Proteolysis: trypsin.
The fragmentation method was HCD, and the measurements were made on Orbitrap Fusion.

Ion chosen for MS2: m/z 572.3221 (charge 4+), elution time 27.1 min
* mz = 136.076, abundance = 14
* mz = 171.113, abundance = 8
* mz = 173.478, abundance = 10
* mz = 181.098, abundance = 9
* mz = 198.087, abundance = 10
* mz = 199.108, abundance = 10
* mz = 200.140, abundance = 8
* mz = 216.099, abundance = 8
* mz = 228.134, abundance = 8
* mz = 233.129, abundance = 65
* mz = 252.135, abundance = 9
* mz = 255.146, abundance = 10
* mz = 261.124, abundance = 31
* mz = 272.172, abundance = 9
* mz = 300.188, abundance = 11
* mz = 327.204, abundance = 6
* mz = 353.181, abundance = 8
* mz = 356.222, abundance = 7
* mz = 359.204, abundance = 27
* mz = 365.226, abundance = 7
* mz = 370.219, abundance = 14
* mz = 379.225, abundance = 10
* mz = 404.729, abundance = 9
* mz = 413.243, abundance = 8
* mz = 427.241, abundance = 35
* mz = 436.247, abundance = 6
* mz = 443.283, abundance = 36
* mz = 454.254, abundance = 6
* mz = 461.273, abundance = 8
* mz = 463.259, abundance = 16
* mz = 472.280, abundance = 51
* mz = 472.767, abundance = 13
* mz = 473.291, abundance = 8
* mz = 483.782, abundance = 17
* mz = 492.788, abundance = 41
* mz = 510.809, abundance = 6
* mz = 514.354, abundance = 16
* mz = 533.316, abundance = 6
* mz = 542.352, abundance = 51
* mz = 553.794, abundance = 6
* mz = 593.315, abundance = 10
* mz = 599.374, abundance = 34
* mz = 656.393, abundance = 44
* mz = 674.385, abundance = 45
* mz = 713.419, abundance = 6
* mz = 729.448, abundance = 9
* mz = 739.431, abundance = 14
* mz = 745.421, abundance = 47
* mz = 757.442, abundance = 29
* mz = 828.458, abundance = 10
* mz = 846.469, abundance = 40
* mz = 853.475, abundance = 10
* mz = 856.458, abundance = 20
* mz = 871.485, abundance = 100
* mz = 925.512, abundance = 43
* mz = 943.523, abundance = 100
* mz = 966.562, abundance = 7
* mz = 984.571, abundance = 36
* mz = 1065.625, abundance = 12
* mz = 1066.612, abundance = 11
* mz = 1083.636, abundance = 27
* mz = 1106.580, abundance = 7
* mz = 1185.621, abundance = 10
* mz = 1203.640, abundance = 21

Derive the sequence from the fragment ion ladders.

The 4+ precursor at m/z 572.3221 corresponds to a neutral mass of 2285.259 Da.

Starting from water plus a proton (19.018), the y series reads from the C-terminus:
y2 272.172: +253.154 = a gap that fits P + R (order open)
y3 359.204: +87.032 = S
y ion 674.385: +315.181 = a stretch that the mass alone does not identify
y ion 745.421: +71.036 = A
y ion 846.469: +101.048 = T
y ion 943.523: +97.054 = P
y ion 1106.580: +163.057 = Y
y ion 1203.640: +97.060 = P
Difference between MH+ and the last y ion: 1082.63 = a stretch that the mass alone does not identify

The b series is read from the N-terminus and starts from a proton (1.007):
b ion 443.283: +442.276 = a gap that fits G + R, or N + V, after taking off the terminal +229.16 (order open)
b ion 542.352: +99.069 = V
b ion 599.374: +57.022 = G
b ion 656.393: +57.019 = G
b ion 757.442: +101.049 = T
b ion 871.485: +114.043 = N
b ion 984.571: +113.086 = L/I
b ion 1083.636: +99.065 = V

Putting the steps together: (442.276 Da)VGGTNLVPYPTA(315.181 Da)S(253.154 Da). This is not a full sequence. Any L could be I.

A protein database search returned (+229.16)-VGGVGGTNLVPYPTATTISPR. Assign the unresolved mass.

442.276: (+229.16)-VGG, 442.274 by calculation
315.181: TTI, 315.179 by calculation
253.154: PR, 253.154 by calculation
The whole peptide comes to 2285.258 Da, against 2285.259 measured.

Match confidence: confident, 99%
Assigned peaks: 272.17 y2, 359.20 y3, 674.39 y6, 745.42 y7, 846.47 y8, 943.52 y9, 1106.58 y10, 553.79 y10^2, 1203.64 y11, 443.28 b3, 542.35 b4, 599.37 b5, 656.39 b6, 757.44 b7, 871.49 b8, 984.57 b9, 1083.64 b10, 255.15 y2-NH3, 228.13 y4-NH3^2, 828.46 y8-H2O, 925.51 y9-H2O, 463.26 y9-H2O^2, 1185.62 y11-H2O, 593.32 y11-H2O^2, 739.43 b7-H2O, 853.48 b8-H2O, 966.56 b9-H2O, 1065.63 b10-H2O, 1066.61 b10-NH3, 514.35 a4, 729.45 a7, 171.11 internal PT-CO, 181.10 internal PT-H2O, 198.09 internal TN-H2O, 199.11 internal PT, 216.10 internal TN, 233.13 internal PY-CO, 261.12 internal PY, 327.20 internal NLV, 136.08 Imm-Y